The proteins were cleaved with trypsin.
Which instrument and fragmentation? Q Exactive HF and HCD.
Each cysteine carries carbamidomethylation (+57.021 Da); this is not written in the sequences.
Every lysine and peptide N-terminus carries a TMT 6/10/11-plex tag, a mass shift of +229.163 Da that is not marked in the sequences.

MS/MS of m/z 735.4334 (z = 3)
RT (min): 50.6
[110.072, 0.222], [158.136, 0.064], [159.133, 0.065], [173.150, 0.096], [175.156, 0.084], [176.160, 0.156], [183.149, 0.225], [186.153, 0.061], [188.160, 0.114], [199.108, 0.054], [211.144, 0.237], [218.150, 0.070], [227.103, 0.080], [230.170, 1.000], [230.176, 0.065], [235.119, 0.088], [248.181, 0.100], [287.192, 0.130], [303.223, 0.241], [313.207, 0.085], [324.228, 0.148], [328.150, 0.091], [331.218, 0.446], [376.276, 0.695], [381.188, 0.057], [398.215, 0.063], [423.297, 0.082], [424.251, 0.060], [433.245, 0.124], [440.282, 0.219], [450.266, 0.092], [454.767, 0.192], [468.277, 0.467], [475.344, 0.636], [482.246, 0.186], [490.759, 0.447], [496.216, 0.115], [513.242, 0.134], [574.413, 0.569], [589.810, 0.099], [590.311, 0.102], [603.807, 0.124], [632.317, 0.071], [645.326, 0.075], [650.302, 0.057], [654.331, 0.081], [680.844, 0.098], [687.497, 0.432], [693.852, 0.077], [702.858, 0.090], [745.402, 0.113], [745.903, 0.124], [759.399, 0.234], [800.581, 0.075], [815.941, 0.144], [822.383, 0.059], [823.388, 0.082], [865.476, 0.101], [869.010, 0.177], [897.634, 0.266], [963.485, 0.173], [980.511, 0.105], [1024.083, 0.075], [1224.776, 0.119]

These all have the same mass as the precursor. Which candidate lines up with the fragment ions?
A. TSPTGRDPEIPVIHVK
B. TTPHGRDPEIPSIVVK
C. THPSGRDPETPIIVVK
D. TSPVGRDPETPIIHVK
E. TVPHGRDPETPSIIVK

Option C, THPSGRDPETPIIVVK. b and y ions that find a matching peak: 4 for A, 8 for B, 19 for C, 4 for D and 4 for E.

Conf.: almost certain, 99%
Peaks accounted for: 376.276 [y1] | 475.344 [y2] | 574.413 [y3] | 687.497 [y4] | 800.581 [y5] | 897.634 [y6] | 1224.776 [y9] | 869.010 [y14 2+] | 331.218 [b1] | 468.277 [b2] | 865.476 [b6] | 433.245 [b6 2+] | 980.511 [b7] | 490.759 [b7 2+] | 603.807 [b9 2+] | 654.331 [b10 2+] | 702.858 [b11 2+] | 759.399 [b12 2+] | 815.941 [b13 2+] | 450.266 [b2-H2O] | 963.485 [b7-NH3] | 482.246 [b7-NH3 2+] | 645.326 [b10-H2O 2+] | 693.852 [b11-H2O 2+] | 303.223 [a1] | 440.282 [a2] | 183.149 [int(PI-CO)] | 199.108 [int(TP)] | 211.144 [int(PI)] | 227.103 [int(PE)] | 235.119 [int(HP)] | 324.228 [int(PII)] | 328.150 [int(PET)] | 398.215 [int(PSGR)] | 423.297 [int(PIIV)] | 513.242 [int(PSGRD)] | 110.072 [Imm-H] | 230.170 [cleaved tag]